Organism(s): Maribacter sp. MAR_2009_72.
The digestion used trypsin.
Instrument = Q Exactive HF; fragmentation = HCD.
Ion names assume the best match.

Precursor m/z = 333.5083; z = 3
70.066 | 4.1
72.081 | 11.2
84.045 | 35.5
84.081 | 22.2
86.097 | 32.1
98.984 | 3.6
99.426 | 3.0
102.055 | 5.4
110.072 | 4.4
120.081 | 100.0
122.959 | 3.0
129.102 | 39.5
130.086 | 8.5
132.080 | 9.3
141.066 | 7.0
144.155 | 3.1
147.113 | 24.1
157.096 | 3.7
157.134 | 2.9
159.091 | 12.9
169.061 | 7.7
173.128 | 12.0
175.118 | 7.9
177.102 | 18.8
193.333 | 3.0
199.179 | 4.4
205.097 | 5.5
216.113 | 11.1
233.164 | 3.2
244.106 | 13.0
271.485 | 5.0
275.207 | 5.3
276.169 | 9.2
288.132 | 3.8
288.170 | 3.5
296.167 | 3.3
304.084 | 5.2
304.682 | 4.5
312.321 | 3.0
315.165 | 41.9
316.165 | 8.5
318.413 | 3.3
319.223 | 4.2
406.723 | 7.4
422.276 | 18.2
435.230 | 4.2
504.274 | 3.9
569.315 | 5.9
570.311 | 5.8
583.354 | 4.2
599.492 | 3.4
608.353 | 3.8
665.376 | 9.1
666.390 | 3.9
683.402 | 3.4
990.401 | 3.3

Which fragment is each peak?
imm. E-H2O	84.045
imm. K-NH3	84.081
a1	102.055
imm. F	120.081
y1-H2O	129.102
y1-NH3	130.086
y1	147.113
imm. W	159.091
b2-H2O	169.061
y6(3+)	271.485
y2	275.207
y4-NH3(2+)	296.167
y4(2+)	304.682
y6(2+)	406.723
y3	422.276
y7(2+)	435.230
y4	608.353
y5	665.376

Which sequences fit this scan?
EGFGWFKK - 0.99